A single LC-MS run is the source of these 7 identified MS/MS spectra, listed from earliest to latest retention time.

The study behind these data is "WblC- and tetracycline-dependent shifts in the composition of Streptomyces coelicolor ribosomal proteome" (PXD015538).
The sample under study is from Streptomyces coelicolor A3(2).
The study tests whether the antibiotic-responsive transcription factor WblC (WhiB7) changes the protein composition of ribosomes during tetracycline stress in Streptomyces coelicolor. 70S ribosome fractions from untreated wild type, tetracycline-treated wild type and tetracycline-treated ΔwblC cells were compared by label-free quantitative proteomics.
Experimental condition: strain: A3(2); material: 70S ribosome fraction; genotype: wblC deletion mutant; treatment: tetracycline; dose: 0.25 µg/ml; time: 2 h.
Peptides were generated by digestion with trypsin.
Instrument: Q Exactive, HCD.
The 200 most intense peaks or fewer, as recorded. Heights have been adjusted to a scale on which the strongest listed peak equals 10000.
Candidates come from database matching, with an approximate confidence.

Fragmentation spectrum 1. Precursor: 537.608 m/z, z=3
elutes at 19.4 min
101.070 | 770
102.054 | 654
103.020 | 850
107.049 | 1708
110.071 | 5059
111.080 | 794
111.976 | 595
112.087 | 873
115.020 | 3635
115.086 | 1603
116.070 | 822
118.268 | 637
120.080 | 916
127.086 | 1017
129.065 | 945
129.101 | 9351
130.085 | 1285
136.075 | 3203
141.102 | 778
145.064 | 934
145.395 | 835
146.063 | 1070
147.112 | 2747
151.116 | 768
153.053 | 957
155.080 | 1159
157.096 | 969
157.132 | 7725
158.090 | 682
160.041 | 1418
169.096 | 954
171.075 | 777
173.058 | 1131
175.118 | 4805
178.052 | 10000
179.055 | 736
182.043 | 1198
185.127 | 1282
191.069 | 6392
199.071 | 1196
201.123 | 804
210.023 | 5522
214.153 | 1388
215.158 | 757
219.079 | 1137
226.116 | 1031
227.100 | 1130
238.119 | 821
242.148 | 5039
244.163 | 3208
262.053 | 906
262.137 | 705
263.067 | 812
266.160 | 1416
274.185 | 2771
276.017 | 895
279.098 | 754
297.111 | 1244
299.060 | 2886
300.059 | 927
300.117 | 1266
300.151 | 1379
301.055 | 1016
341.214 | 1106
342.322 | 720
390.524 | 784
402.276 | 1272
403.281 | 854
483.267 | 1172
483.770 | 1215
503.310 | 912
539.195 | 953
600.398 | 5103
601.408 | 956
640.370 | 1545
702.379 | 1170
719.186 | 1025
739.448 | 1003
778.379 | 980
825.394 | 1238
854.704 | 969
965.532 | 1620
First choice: ALDM[Oxidation]AGAPEVHKLDK, 99%
Theoretical neutral mass: 1609.8134 Da
Bond coverage: 8 of 14
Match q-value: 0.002
Stretches of unproven order: A1-L2, M4-A7, P8-E9, K12-L13
Peak assignments: 102.054 (imm E), 110.071 (imm H), 129.101 (y1-H2O), 130.085 (y1-NH3), 147.112 (y1), 157.132 (a2), 185.127 (b2), 262.137 (y2), 300.151 (b3), 483.267 (y8²⁺), 483.770 (y8²⁺ 13C), 503.310 (y4), 640.370 (y5), 739.448 (y6), 965.532 (y8)

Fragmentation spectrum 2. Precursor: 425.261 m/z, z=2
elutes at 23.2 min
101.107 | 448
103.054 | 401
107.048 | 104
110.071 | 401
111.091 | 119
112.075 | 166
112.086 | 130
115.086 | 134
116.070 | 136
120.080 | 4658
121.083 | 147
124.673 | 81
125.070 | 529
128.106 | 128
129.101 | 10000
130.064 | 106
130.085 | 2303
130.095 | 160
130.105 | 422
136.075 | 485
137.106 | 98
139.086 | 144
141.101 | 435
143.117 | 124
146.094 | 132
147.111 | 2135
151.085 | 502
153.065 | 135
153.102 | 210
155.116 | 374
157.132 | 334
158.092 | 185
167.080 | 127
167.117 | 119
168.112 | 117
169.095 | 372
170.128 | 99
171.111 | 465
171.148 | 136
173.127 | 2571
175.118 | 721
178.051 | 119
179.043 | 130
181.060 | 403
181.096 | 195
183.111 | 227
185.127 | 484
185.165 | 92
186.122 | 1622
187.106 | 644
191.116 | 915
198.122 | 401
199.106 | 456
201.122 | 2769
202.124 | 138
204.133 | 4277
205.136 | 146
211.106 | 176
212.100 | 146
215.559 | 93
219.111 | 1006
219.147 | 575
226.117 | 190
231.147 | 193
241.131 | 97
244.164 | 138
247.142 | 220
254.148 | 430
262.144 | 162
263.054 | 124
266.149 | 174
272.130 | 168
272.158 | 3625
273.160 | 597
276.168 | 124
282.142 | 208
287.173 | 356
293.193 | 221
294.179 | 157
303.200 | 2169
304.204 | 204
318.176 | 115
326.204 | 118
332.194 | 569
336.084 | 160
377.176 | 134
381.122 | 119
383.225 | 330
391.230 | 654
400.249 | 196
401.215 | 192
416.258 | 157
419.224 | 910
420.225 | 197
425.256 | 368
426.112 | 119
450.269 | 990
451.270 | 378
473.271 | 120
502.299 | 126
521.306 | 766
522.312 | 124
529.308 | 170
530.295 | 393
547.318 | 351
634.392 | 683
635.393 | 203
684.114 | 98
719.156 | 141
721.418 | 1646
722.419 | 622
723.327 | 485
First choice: KSLAFVGK, 99%
Theoretical neutral mass: 848.5120 Da
Bond coverage: 7 of 7
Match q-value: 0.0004
Stretches of unproven order: none
Peak assignments: 101.107 (a1), 120.080 (imm F), 121.083 (imm F 13C), 129.101 (y1-H2O), 130.085 (y1-NH3), 147.111 (y1), 186.122 (y2-H2O), 187.106 (y2-NH3), 198.122 (b2-H2O), 199.106 (b2-NH3), 204.133 (y2), 205.136 (y2 13C), 254.148 (SLA-H2O internal), 272.158 (SLA internal), 273.160 (SLA internal 13C), 303.200 (y3), 304.204 (y3 13C), 318.176 (AFV internal), 332.194 (LAF internal), 383.225 (b4-NH3), 400.249 (b4), 416.258 (precursor-H2O²⁺), 419.224 (SLAF internal), 420.225 (SLAF internal 13C), 425.256 (precursor²⁺), 450.269 (y4), 451.270 (y4 13C), 521.306 (y5), 522.312 (y5 13C), 529.308 (b5-H2O), 530.295 (b5-NH3), 547.318 (b5), 634.392 (y6), 635.393 (y6 13C), 721.418 (y7), 722.419 (y7 13C)

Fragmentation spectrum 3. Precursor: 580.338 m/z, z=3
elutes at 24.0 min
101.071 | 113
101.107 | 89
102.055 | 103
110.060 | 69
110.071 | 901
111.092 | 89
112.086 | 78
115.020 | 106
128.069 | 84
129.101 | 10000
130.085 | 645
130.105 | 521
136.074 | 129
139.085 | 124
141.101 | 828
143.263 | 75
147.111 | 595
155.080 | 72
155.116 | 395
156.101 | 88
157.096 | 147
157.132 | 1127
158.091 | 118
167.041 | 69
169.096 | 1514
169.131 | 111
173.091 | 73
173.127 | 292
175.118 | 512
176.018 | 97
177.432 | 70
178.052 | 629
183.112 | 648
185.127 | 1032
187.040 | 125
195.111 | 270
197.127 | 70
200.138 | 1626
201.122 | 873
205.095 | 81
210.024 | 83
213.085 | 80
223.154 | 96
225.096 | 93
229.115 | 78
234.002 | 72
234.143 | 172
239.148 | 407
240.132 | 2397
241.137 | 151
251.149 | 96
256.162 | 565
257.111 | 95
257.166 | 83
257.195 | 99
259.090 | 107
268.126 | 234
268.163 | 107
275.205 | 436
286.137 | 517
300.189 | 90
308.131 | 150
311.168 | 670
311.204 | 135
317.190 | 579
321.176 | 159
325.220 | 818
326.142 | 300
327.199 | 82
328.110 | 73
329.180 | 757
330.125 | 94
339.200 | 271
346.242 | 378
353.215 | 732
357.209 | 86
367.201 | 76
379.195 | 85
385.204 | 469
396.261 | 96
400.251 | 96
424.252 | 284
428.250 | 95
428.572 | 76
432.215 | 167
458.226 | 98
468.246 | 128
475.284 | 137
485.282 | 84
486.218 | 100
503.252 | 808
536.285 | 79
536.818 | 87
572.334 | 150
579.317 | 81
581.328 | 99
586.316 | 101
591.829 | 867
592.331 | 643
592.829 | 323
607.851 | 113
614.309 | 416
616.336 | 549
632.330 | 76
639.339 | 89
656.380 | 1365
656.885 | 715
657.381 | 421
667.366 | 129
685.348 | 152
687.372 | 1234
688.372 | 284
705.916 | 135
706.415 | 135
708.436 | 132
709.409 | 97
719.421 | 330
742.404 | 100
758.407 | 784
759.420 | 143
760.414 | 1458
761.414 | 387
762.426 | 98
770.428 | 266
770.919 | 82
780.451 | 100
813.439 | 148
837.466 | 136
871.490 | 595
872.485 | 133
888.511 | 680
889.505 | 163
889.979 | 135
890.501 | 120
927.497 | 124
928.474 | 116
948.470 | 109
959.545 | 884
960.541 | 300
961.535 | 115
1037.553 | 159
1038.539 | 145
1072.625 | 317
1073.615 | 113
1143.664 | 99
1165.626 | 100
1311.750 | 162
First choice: AKEVPAAIAKGVEEAKK, 99%
Theoretical neutral mass: 1737.9989 Da
Bond coverage: 13 of 16
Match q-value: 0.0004
Stretches of unproven order: A1-K2, G11-E13
Peak assignments: 101.107 (imm K), 102.055 (imm E), 129.101 (y1-H2O), 130.085 (y1-NH3), 130.105 (y1-H2O 13C), 147.111 (y1), 183.112 (b2-NH3), 200.138 (b2), 240.132 (PAA internal), 241.137 (PAA internal 13C), 256.162 (AAI internal), 257.166 (AAI internal 13C), 257.195 (y2-H2O), 268.126 (GVE-H2O internal), 268.163 (VPA internal), 275.205 (y2), 286.137 (GVE internal), 311.168 (b3-H2O), 327.199 (AAIA internal), 329.180 (b3), 330.125 (EEA internal), 339.200 (VPAA internal), 346.242 (y3), 353.215 (PAAI internal), 357.209 (KEV internal), 400.251 (a4), 424.252 (PAAIA internal), 428.250 (b4), 475.284 (y4), 536.818 (y10²⁺), 572.334 (y11²⁺), 586.316 (y5-H2O), 607.851 (y12²⁺), 656.380 (y13²⁺), 656.885 (y13²⁺ 13C), 657.381 (y13²⁺ 13C2), 667.366 (b7), 705.916 (y14²⁺), 706.415 (y14²⁺ 13C), 742.404 (y7-H2O), 760.414 (y7), 761.414 (y7 13C), 770.428 (y15²⁺), 780.451 (b8), 871.490 (y8-NH3), 888.511 (y8), 959.545 (y9), 960.541 (y9 13C), 1072.625 (y10), 1143.664 (y11), 1311.750 (y13)
Likely co-fragmented peptide: TSHITVVVSSK (2+, m/z 579.33): 234.143 (y2), 321.176 (y3), 326.142 (b3), 639.339 (b6), 719.421 (y7)

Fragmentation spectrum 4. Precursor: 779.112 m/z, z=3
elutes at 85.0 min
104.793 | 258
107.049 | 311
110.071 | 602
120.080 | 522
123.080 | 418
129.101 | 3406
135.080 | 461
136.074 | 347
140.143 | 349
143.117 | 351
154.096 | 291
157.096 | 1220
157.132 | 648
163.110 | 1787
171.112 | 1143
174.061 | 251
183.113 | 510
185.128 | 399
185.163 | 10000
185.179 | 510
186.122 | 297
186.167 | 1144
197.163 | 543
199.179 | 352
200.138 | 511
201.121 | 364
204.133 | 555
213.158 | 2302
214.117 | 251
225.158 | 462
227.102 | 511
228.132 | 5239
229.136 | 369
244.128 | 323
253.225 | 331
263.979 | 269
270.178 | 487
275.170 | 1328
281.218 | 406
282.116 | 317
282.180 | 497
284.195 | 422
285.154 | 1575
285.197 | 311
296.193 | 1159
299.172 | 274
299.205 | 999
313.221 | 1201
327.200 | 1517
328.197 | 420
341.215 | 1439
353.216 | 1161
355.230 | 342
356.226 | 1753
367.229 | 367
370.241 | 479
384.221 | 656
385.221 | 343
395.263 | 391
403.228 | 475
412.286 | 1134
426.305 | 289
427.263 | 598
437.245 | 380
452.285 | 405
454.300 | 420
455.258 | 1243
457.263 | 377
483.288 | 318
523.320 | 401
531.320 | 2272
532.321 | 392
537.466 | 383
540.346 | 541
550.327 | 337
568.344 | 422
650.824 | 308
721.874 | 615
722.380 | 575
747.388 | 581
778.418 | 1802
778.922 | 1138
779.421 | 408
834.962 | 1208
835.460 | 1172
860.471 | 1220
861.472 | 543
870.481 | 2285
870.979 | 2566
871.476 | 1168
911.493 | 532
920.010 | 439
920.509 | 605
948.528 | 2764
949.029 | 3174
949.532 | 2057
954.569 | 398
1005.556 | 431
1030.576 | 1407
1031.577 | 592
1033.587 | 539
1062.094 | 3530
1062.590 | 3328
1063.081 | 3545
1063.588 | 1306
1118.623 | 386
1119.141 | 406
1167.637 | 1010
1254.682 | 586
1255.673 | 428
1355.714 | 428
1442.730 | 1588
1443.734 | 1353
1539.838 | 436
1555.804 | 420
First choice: VLGGLGVAIISTSHGLLTDKQAGK, 99%
Theoretical neutral mass: 2334.3271 Da
Bond coverage: 20 of 23
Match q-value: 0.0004
Stretches of unproven order: G15-L16, T18-D19, G23-K24
Peak assignments: 110.071 (imm H), 129.101 (y1-H2O), 143.117 (LG-CO internal), 157.096 (GV internal), 157.132 (AI-CO internal), 171.112 (LG internal), 183.113 (IS-H2O internal), 185.128 (AI internal), 185.163 (a2), 186.122 (y2-H2O), 186.167 (a2 13C), 201.121 (IS internal), 204.133 (y2), 213.158 (b2), 228.132 (LGG internal), 229.136 (LGG internal 13C), 244.128 (DK internal), 270.178 (b3), 275.170 (y3), 282.116 (SHG internal), 284.195 (VAI internal), 285.154 (GGLG internal), 299.205 (a4), 327.200 (b4), 328.197 (KQA internal), 341.215 (LGGL internal), 403.228 (y4), 531.320 (y5), 532.321 (y5 13C), 721.874 (y14²⁺), 722.380 (y14²⁺ 13C), 747.388 (y7), 834.962 (y16²⁺), 835.460 (y16²⁺ 13C), 860.471 (y8), 861.472 (y8 13C), 870.481 (y17²⁺), 870.979 (y17²⁺ 13C), 871.476 (y17²⁺ 13C2), 911.493 (y18-NH3²⁺), 920.010 (y18²⁺), 920.509 (y18²⁺ 13C), 948.528 (y19²⁺), 949.029 (y19²⁺ 13C), 949.532 (y19²⁺ 13C2), 1030.576 (y10), 1031.577 (y10 13C), 1033.587 (y21²⁺), 1062.094 (y22²⁺), 1062.590 (y22²⁺ 13C), 1118.623 (y23²⁺), 1167.637 (y11), 1254.682 (y12), 1355.714 (y13), 1442.730 (y14), 1443.734 (y14 13C), 1555.804 (y15)

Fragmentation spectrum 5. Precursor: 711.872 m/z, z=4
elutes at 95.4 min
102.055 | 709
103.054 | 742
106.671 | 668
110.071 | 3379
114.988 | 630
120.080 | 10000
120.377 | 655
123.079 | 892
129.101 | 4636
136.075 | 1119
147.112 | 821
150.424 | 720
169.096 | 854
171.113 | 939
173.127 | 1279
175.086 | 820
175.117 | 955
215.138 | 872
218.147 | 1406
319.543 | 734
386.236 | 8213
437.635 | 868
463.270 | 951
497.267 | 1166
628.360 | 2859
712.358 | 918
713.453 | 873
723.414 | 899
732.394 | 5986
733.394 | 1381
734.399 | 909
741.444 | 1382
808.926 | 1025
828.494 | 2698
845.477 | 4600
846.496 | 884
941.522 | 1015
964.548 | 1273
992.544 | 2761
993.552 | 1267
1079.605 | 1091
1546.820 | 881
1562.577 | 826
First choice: TLRVFDLFPM[Oxidation]TAHVEC[Carbamidomethyl]VAILEPAAK, 90%
Theoretical neutral mass: 2843.4714 Da
Bond coverage: 9 of 24
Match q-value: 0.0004
Stretches of unproven order: T1-L2, R3-D6, P9-A18, L20-E21, P22-A23
Peak assignments: 102.055 (imm E), 110.071 (imm H), 120.080 (imm F), 129.101 (y1-H2O), 147.112 (y1), 169.096 (PA internal), 215.138 (b2), 218.147 (y2), 386.236 (y4), 497.267 (y5-H2O), 628.360 (y6), 732.394 (b6), 733.394 (b6 13C), 734.399 (b6 13C2), 741.444 (y7), 845.477 (b7), 964.548 (a8), 992.544 (b8), 993.552 (b8 13C)

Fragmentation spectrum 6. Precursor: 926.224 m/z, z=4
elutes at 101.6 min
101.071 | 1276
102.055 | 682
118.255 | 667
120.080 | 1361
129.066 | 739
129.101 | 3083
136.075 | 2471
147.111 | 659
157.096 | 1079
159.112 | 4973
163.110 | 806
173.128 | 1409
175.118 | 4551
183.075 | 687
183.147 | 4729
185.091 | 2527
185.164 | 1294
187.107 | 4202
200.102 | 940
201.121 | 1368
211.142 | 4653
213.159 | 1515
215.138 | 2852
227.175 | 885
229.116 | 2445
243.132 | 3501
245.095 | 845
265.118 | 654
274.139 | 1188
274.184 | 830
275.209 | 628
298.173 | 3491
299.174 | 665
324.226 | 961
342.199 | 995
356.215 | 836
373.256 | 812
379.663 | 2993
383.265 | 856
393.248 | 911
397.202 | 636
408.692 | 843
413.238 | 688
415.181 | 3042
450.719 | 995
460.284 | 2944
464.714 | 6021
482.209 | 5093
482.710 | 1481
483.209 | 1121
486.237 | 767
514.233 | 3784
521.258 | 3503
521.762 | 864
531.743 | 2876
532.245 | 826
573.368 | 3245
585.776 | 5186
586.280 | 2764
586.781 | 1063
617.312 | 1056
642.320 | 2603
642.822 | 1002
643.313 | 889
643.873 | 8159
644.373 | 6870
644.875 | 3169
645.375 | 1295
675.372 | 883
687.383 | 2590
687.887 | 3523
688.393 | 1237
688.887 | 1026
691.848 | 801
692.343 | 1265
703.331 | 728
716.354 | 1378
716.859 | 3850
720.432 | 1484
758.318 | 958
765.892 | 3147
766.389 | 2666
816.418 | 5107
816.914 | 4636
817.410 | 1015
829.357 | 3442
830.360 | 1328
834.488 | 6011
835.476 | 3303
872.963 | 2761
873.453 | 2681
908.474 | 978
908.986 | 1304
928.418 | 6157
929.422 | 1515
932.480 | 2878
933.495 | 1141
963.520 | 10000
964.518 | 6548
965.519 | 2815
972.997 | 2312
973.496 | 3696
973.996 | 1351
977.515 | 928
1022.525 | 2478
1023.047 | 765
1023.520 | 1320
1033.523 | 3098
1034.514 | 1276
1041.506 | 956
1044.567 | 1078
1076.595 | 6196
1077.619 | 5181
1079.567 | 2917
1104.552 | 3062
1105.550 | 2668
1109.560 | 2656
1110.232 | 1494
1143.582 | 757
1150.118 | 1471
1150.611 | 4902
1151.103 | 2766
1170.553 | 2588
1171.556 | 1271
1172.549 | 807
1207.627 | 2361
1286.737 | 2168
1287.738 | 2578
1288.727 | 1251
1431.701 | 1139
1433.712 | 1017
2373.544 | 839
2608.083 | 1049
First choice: MRHYEVM[Oxidation]VILDPDLEERSVSPLIENFLSVVR, 95%
Theoretical neutral mass: 3700.8957 Da
Bond coverage: 16 of 30
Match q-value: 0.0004
Stretches of unproven order: M1-V6, P12-V19, P21-L22
Peak assignments: 102.055 (imm E), 120.080 (imm F), 136.075 (imm Y), 175.118 (y1), 274.139 (SVS internal), 274.184 (y2), 298.173 (SPL internal), 299.174 (SPL internal 13C), 324.226 (PLI internal), 342.199 (ILD internal), 356.215 (LIE internal), 373.256 (y3), 408.692 (b6²⁺), 460.284 (y4), 482.209 (b7²⁺), 482.710 (b7²⁺ 13C), 483.209 (b7²⁺ 13C2), 531.743 (b8²⁺), 532.245 (b8²⁺ 13C), 573.368 (y5), 643.873 (y11²⁺), 644.373 (y11²⁺ 13C), 644.875 (y11²⁺ 13C2), 645.375 (y11²⁺ 13C3), 687.383 (y12²⁺), 687.887 (y12²⁺ 13C), 688.393 (y12²⁺ 13C2), 720.432 (y6), 834.488 (y7), 963.520 (y8), 964.518 (y8 13C), 965.519 (y8 13C2), 1076.595 (y9), 1143.582 (b29³⁺), 1150.118 (y20²⁺), 1207.627 (y21²⁺), 1286.737 (y11), 1287.738 (y11 13C)

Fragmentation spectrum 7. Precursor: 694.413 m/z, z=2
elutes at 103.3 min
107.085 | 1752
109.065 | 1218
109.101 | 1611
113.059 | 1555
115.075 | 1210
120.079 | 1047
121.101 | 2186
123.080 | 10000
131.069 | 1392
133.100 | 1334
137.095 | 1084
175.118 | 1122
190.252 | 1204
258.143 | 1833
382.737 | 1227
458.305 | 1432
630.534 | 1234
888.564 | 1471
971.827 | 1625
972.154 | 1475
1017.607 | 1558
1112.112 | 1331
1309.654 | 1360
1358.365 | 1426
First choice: SGILEFAVLGLLR, 90%
Theoretical neutral mass: 1386.8235 Da
Bond coverage: 5 of 12
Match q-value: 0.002
Stretches of unproven order: S1-I3, F6-L9, G10-L12
Peak assignments: 120.079 (imm F), 175.118 (y1), 258.143 (b3), 458.305 (y4), 888.564 (y8), 1017.607 (y9)